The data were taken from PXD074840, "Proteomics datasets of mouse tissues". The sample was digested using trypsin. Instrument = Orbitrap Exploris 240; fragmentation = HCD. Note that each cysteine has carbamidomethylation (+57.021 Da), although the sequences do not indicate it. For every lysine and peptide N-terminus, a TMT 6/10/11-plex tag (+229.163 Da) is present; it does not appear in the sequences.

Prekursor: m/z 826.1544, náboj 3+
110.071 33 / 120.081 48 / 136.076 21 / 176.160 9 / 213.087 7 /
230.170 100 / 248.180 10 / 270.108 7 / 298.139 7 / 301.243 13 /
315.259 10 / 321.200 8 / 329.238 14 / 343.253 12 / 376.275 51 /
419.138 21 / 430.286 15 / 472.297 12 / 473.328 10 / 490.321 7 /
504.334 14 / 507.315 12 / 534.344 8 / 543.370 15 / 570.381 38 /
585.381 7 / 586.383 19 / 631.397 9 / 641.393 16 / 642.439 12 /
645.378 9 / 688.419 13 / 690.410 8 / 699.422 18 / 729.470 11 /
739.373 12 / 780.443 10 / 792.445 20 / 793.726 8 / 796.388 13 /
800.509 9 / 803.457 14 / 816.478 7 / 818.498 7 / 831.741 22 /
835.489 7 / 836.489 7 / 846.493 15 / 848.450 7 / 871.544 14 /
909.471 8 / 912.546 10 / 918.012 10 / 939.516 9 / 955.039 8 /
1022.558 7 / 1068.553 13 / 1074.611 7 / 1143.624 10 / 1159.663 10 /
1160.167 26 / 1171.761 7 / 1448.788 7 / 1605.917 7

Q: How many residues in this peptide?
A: 16 residues.

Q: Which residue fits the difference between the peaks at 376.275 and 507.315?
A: A residue mass of 131.040, that of methionine (M), matches the observed gap of 131.040.

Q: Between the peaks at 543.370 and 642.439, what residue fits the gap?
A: Subtraction gives 99.069, which matches the residue mass of valine (V) (99.068).

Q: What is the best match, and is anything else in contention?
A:
1) VTLVSAAPEKLICEMK 99%

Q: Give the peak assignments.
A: 230.170 -> intact tag | 376.275 -> y1 | 543.370 -> b3 | 430.286 -> b2 | 871.544 -> b7 | 329.238 -> b1 | 803.457 -> y9^2+ | 796.388 -> y4 | 301.243 -> a1 | 642.439 -> b4 | 507.315 -> y2 | 729.470 -> b5 | 918.012 -> y12^2+ | 912.546 -> b13-NH3^2+ | 800.509 -> b6 | 690.410 -> y7^2+ | 909.471 -> y5 | 1022.558 -> y6 | 298.139 -> internal APE | 1605.917 -> y9 | 1074.611 -> y15^2+